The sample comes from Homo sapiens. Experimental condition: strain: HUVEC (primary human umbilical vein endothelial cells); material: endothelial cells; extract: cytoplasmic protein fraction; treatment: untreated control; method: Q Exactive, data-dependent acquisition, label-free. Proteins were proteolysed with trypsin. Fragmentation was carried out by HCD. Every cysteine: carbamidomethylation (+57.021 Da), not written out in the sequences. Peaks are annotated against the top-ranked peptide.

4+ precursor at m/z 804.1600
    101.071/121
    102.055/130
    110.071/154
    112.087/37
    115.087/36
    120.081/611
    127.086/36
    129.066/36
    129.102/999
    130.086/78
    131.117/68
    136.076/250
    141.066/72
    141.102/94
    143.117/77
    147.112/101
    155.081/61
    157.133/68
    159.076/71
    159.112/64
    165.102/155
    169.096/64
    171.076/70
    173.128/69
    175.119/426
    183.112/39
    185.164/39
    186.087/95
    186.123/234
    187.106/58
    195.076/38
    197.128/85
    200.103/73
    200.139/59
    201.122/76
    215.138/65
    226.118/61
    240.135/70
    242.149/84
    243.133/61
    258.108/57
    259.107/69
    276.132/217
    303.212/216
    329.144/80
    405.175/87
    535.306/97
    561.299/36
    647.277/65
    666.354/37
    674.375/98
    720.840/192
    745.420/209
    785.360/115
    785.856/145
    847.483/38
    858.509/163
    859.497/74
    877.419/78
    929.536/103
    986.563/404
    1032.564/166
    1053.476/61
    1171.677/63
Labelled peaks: immonium Q (101.071) | immonium E (102.055) | immonium R-NH3 (112.087) | y1 (175.119) | internal GAL (242.149) | y2 (303.212) | y4 (561.299) | y5 (674.375) | b12++ (720.840) | y6 (745.420) | b13++ (785.360) | b13++ isotope (785.856) | y7 (858.509) | b15++ (877.419) | y8 (929.536) | y9 (986.563) | y11 (1171.677)
Ranked matches:
1. RQAQQERDELADEIAN[+0.9840]SSGKGALALEEKR: 45%
2. RQAQQERDELADEIANSSGKGALALEEKR as its M+1 isotope: 40%
The 1 Da shift has two readings: isotope or deamidation.
From protein: Myosin-9 (MYH9, P35579); Location: 1697-1725; Measured neutral mass: 3212.611 Da